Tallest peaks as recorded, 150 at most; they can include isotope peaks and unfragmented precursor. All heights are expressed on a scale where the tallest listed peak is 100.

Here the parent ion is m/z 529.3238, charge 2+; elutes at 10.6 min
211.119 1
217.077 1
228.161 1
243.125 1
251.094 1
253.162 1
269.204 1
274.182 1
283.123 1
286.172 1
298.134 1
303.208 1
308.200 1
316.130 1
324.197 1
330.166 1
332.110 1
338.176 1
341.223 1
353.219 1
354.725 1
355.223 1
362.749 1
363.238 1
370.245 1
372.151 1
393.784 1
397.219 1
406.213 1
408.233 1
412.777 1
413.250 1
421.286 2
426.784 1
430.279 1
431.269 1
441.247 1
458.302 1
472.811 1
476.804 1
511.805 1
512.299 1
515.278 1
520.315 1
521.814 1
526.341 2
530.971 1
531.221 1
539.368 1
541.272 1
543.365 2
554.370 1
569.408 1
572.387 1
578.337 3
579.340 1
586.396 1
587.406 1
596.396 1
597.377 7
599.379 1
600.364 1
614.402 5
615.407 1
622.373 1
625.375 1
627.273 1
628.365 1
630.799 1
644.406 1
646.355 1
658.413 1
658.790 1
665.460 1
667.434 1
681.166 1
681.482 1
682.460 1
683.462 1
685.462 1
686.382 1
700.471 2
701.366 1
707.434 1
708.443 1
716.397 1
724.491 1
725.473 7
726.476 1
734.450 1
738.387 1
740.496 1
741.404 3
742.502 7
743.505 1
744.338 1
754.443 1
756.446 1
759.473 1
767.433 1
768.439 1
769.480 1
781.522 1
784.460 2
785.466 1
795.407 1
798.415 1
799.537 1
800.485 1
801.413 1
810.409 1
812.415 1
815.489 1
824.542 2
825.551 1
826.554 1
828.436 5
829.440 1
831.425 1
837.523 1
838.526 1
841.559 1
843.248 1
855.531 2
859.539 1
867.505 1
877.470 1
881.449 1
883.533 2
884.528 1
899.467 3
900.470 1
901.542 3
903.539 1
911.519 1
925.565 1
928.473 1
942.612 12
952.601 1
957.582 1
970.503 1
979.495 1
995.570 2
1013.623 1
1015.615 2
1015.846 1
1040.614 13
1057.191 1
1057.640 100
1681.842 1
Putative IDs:
1) DTVKALRVR (0.99)
Molecular formula: C45H84N16O13
Calculated monoisotopic mass: 1056.6404 Da
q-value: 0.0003
Annotated peaks: b_2 (217.077), y_2 (274.182), b_3-18 (298.134), ALR internal (341.223), y_6-17^2+ (363.238), y_7-17^2+ (412.777), y_3-17 (413.250), y_7^2+ (421.286), y_3 (430.279), b_5 (515.278), p-18^2+ (520.315), y_4-17 (526.341), y_4 (543.365), y_5-17 (597.377), a_6 (600.364), y_5 (614.402), y_5 isotope (615.407), b_6 (628.365), y_6-17 (725.473), y_6-17 isotope (726.476), y_6 (742.502), y_6 isotope (743.505), b_7-17 (767.433), b_7 (784.460), b_7 isotope (785.466), y_7-17 (824.542), y_7-17 isotope (825.551), y_7-17 2nd isotope (826.554), y_7 (841.559), a_8 (855.531), b_8 (883.533), b_8 isotope (884.528), y_8 (942.612), p (1057.640)
Probable second peptide in the scan: SAASYFQKR (2+), giving y_2 (303.208), y_3 (431.269), y_4 (578.337), b_6 (627.273), y_5 (741.404), y_6 (828.436), y_7 (899.467), y_8 (970.503)

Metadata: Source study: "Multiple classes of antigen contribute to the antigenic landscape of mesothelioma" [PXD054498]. The specimen is from Homo sapiens. No protease step here; the peptides were measured undigested. Mass spectrometer: Bruker Daltonics timsTOF series.